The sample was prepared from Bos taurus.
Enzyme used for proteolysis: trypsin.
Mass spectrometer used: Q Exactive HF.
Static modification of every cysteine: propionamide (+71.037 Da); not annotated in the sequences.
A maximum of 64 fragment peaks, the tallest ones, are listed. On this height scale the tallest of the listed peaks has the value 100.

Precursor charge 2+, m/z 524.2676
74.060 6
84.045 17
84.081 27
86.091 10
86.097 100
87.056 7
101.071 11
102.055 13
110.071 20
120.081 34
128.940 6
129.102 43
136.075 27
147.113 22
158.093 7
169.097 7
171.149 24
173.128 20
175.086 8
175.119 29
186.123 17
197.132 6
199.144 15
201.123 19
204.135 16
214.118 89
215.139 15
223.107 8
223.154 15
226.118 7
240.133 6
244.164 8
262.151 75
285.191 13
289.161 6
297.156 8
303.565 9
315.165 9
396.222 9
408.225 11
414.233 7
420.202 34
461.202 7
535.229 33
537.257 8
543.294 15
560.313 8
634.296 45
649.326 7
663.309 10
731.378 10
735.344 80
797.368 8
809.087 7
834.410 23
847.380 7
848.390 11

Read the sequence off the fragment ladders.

In neutral form, the 2+ precursor at m/z 524.2676 has a mass of 1046.521 Da.

y-ion series, C-terminus onward, starting at 19.018 (water plus a proton):
y1 175.119: +156.101 = R
y 289.161: +114.042 = a mass that would fit N, or G + G
y 420.202: +131.041 = M
y 535.229: +115.027 = D
y 634.296: +99.067 = V
y 735.344: +101.048 = T
y 834.410: +99.066 = V
MH+ exceeds the last y ion by 213.12, corresponding to possibly G + R, or N + V

The b ions, taken from the N-terminus, build up from a proton (1.007):
b 214.118: +213.111 = possibly G + R, or N + V
b 414.233: +200.115 = possibly L/I + S, or T + V

What the steps support is [gap 213.111]VTVDM[gap 114.042]R; they leave the rest open.

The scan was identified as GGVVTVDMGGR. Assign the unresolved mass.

- GGV: calculated 213.111, observed 213.111
- GG: calculated 114.043, observed 114.042
The peptide's calculated mass is 1046.518 Da.

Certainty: 0.99
What each peak is:
74.06: Imm-T
87.06: a2
158.09: y1-NH3
175.12: y1
186.12: a3
214.12: b3
289.16: y3
396.22: b5-H2O
414.23: b5
420.20: y4
535.23: y5
634.30: y6
735.34: y7
834.41: y8